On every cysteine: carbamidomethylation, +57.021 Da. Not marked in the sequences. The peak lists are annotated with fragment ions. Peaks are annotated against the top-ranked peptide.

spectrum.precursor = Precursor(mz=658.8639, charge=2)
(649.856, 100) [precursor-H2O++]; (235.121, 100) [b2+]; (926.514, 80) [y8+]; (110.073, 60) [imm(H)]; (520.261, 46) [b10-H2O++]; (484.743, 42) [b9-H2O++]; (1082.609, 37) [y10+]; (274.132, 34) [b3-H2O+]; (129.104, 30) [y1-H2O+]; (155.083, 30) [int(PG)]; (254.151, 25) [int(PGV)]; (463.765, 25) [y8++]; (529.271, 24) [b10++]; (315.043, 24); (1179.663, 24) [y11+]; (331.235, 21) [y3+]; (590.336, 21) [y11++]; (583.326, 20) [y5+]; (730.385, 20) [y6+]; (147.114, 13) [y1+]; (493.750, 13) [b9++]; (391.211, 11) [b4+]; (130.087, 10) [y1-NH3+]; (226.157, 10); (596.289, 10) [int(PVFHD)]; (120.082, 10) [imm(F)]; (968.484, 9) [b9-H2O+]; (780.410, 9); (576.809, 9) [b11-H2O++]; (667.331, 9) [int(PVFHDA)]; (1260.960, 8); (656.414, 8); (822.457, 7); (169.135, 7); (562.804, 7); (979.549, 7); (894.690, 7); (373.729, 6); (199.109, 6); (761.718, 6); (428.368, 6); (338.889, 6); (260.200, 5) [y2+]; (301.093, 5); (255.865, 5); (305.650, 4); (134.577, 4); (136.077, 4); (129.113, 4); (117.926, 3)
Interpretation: HPGVPVFHDALK, high
Mods: none
Theoretical neutral mass: 1315.7037 Da
Error: +7.2 ppm
Matched intensity: 84%
From protein: Cysteine and histidine-rich domain-containing protein 1 (CHORDC1, Q9UHD1)
Stretches of unproven order: G3-V4, P5-V6, H8-D9

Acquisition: Taxonomy: Homo sapiens. Fragmentation method: HCD.